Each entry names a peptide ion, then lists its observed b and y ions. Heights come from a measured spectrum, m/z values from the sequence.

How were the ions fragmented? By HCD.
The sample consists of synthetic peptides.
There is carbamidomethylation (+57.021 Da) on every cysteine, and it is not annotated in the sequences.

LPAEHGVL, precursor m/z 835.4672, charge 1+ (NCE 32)
211.144 ... 12% [b2+]
282.181 ... 6% [b3+]
411.224 ... 21% [b4+]
425.251 ... 91% [y4+]
548.283 ... 57% [b5+]
554.293 ... 16% [y5+]
605.304 ... 68% [b6+]
625.330 ... 9% [y6+]
704.373 ... 100% [b7+]
722.383 ... 52% [y7+]

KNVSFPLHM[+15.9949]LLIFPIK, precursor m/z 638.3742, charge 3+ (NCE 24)
147.113 ... 44% [y1+]
260.197 ... 12% [y2+]
337.187 ... 6% [b6++]
342.214 ... 12% [b3+]
357.250 ... 37% [y3+]
462.259 ... 50% [b8++]
504.318 ... 25% [y4+]
535.776 ... 31% [b9++]
564.336 ... 37% [y9++]
576.314 ... 19% [b5+]
592.318 ... 37% [b10++]
648.860 ... 25% [b11++]
669.404 ... 31% [y11++]
730.486 ... 25% [y6+]
742.939 ... 6% [y12++]
778.937 ... 50% [b13++]
786.451 ... 75% [b7+]
827.463 ... 12% [b14++]
835.989 ... 37% [y14++]
843.570 ... 25% [y7+]
884.005 ... 19% [b15++]
893.010 ... 100% [y15++]
990.606 ... 25% [y8+]

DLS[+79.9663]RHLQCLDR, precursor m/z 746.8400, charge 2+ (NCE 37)
175.119 ... 100% [y1+]
229.118 ... 8% [b2+]
471.235 ... 12% [y7++]
549.285 ... 18% [y8++]
563.261 ... 15% [y4+]
689.326 ... 55% [y10++]
691.319 ... 34% [y5+]
804.403 ... 36% [y6+]
941.462 ... 66% [y7+]

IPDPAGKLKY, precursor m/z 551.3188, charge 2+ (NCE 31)
182.081 ... 7% [y1+]
211.144 ... 10% [b2+]
310.176 ... 8% [y2+]
326.171 ... 18% [b3+]
388.737 ... 61% [y7++]
423.260 ... 2% [y3+]
446.250 ... 11% [y8++]
460.782 ... 12% [b9++]
494.261 ... 2% [b5+]
494.777 ... 100% [y9++]
608.377 ... 6% [y5+]
776.466 ... 64% [y7+]
792.461 ... 2% [b8+]
891.493 ... 17% [y8+]
988.546 ... 13% [y9+]

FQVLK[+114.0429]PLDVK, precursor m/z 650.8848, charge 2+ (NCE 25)
147.113 ... 12% [y1+]
246.181 ... 21% [y2+]
276.134 ... 93% [b2+]
361.208 ... 5% [y3+]
375.203 ... 42% [b3+]
463.787 ... 3% [y7++]
488.287 ... 11% [b4+]
513.321 ... 18% [y8++]
571.345 ... 69% [y5+]
577.351 ... 7% [y9++]
730.425 ... 34% [b5+]
813.483 ... 41% [y6+]
926.567 ... 63% [y7+]
940.561 ... 2% [b7+]
1025.635 ... 100% [y8+]
1055.588 ... 11% [b8+]
1153.694 ... 2% [y9+]
1154.657 ... 5% [b9+]